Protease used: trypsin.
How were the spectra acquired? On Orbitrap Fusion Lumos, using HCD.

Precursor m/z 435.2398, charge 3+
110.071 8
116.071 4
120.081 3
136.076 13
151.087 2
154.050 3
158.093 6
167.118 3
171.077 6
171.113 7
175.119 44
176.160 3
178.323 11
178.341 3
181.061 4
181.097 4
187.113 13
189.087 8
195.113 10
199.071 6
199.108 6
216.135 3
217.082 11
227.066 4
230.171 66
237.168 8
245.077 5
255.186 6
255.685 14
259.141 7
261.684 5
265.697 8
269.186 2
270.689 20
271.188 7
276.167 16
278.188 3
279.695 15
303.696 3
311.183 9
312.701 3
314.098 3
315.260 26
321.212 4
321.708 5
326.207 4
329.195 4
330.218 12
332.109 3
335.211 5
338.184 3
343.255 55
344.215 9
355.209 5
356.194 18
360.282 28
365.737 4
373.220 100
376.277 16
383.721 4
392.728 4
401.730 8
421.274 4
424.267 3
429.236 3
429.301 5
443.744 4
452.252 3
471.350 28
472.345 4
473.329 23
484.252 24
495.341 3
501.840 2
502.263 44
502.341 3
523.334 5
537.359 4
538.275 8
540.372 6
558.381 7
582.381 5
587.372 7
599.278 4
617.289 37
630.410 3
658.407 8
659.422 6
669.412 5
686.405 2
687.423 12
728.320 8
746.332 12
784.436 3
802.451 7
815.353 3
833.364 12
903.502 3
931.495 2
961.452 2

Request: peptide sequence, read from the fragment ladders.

Precursor: m/z 435.2398; charge: 3+; neutral mass: 1302.698 Da.

The y ions, taken from the C-terminus, build up from water plus a proton (19.018):
y1 175.119: +156.101 = R
y2 276.167: +101.048 = T
y3 373.220: +97.053 = P
y4 502.263: +129.043 = E
y5 617.289: +115.026 = D
y6 746.332: +129.043 = E
y7 833.364: +87.032 = S
The last y ion falls 470.34 short of MH+, which corresponds to a gap consistent with K(+229.16) + L/I

b ions in order from the N-terminus, measured from a proton (1.007):
b2 471.350: +470.343 = a gap consistent with K(+229.16) + L/I
b3 558.381: +87.031 = S
b4 687.423: +129.042 = E
b5 802.451: +115.028 = D
b6 931.495: +129.044 = E
Subtract the last b ion from the whole peptide (MH+, less water): 354.20 = an unresolved gap

Result: {470.343}SEDEPTR, incomplete where a mass is shown.

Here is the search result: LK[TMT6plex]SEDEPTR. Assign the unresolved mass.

- LK[TMT6plex]: calculated 470.342, observed 470.343
Peptide mass: 1302.698 Da (calculated).

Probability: 0.99
Fragment annotation: 373.220 y3, 230.171 intact tag, 502.263 y4, 175.119 y1, 617.289 y5, 471.350 b2, 484.252 y4-H2O, 270.689 b3-H2O++, 356.194 y3-NH3, 276.167 y2, 279.695 b3++, 187.113 y3++, 687.423 b4, 746.332 y6, 833.364 y7, 217.082 int SE, 344.215 b4++, 189.087 int SE-CO, 728.320 y6-H2O, 401.730 b5++, 171.113 int PT-CO, 802.451 b5, 558.381 b3, 259.141 y2-NH3, 158.093 y1-NH3, 540.372 b3-H2O, 199.071 int SE-H2O, 199.108 int PT, 355.209 y3-H2O, 669.412 b4-H2O, 245.077 int ED, 335.211 b4-H2O++, 599.278 y5-H2O, 227.066 int ED-H2O, 392.728 b5-H2O++, 181.097 int PT-H2O, 903.502 a6, 815.353 y7-H2O, 784.436 b5-H2O, 429.236 parent-H2O+++, 332.109 int SED, 314.098 int SED-H2O, 931.495 b6